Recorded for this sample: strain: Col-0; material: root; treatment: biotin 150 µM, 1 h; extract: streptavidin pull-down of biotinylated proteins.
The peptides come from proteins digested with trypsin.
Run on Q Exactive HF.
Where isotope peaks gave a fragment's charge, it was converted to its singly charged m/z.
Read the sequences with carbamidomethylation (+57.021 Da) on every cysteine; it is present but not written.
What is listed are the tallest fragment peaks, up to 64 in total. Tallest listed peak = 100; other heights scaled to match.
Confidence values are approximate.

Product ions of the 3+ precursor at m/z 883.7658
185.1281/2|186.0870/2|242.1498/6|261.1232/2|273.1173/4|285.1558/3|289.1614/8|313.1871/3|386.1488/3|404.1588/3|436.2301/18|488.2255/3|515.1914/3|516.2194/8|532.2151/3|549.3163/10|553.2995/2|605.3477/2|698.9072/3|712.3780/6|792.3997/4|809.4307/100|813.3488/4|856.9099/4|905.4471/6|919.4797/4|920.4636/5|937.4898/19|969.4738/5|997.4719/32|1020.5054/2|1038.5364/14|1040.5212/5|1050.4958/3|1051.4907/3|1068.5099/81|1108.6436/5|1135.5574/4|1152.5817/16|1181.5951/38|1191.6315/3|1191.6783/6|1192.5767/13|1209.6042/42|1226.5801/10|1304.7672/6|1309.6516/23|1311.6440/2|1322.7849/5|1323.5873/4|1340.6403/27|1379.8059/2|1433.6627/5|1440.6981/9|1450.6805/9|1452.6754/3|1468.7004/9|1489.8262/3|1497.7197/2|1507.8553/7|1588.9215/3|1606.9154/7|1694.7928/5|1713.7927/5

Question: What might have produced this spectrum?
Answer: YNTHPEAALAIQMGNTQPYLFNR
Probability: 0.99

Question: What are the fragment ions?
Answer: 289.1614 is y2 | 436.2301 is y3 | 549.3163 is y4 | 712.3780 is y5 | 809.4307 is y6 | 937.4898 is y7 | 1038.5364 is y8 | 1152.5817 is y9 | 1209.6042 is y10 | 1340.6403 is y11 | 1468.7004 is y12 | 516.2194 is b4 | 813.3488 is b7 | 997.4719 is b9 | 1068.5099 is b10 | 1181.5951 is b11 | 1309.6516 is b12 | 1440.6981 is b13 | 1497.7197 is b14 | 856.9099 is b16++ | 792.3997 is y6-NH3 | 920.4636 is y7-NH3 | 1135.5574 is y9-NH3 | 1192.5767 is y10-NH3 | 1450.6805 is y12-H2O | 1050.4958 is b10-H2O | 1051.4907 is b10-NH3 | 1694.7928 is b16-H2O | 488.2255 is a4 | 969.4738 is a9 | 1040.5212 is a10 | 185.1281 is internal-AL | 242.1498 is internal-IQ | 261.1232 is internal-PY | 273.1173 is internal-GNT | 313.1871 is internal-AIQ | 404.1588 is internal-MGNT | 553.2995 is internal-PEAALA

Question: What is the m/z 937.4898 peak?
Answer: It is y7 at m/z 937.4898: the last 7 residues (QPYLFNR), charge 1+.

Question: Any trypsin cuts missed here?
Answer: Missed sites: 0.

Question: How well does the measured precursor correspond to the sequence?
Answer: The theoretical value, m/z 883.7675, yields a relative error of -1.9 ppm.